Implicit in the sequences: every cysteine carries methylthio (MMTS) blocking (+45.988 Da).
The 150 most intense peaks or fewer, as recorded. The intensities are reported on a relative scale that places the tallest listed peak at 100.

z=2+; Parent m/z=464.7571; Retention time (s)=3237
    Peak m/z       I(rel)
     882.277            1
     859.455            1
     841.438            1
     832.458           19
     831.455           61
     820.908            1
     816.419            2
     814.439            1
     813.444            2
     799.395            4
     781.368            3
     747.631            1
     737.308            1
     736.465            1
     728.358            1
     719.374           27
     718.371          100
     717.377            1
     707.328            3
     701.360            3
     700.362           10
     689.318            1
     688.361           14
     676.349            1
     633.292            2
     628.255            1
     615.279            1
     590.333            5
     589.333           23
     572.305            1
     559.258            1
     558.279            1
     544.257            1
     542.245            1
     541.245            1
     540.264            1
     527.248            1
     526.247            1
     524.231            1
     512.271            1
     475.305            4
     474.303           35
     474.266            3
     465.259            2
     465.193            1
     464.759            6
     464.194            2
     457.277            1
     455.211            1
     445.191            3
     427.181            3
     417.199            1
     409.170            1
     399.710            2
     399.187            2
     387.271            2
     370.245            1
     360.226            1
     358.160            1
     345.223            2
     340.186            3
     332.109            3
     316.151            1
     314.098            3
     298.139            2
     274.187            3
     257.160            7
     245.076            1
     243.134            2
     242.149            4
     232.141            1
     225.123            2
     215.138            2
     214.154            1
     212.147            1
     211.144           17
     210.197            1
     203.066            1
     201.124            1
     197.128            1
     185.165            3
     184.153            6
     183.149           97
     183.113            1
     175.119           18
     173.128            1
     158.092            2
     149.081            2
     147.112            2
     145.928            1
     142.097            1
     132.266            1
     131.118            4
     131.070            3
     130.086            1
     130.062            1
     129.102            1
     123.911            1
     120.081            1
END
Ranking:
1. PIEDSIVR, probability 0.99
PTMs: none; Chemical formula: C40H69N11O14; Error: -3.1 ppm; Matched intensity: 84%; Bonds covered: 7 of 7; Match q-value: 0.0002; Precursor neutral mass: 927.500 Da
Fragment assignments:
158.092,y1-NH3
173.128,SI-CO internal
175.119,y1
183.113,SI-H2O internal
183.149,a2
184.153,a2 13C
201.124,SI internal
203.066,DS internal
211.144,b2
212.147,b2 13C
215.138,IE-CO internal
225.123,IE-H2O internal
243.134,IE internal
245.076,ED internal
257.160,y2-NH3
274.187,y2
298.139,DSI-H2O internal
314.098,EDS-H2O internal
316.151,DSI internal
332.109,EDS internal
340.186,b3
358.160,IED internal
370.245,y3-NH3
387.271,y3
445.191,IEDS internal
455.211,b4
457.277,y4-NH3
464.759,prec²⁺
465.259,prec²⁺ 13C
474.303,y4
475.305,y4 13C
524.231,b5-H2O
542.245,b5
572.305,y5-NH3
589.333,y5
590.333,y5 13C
700.362,y6-H2O
701.360,y6-H2O 13C
718.371,y6
719.374,y6 13C
813.444,y7-H2O
831.455,y7
832.458,y7 13C

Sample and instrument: Species of origin: Marchantia polymorpha. Protein cleavage by trypsin. These are HCD spectra acquired on Orbitrap Exploris 480.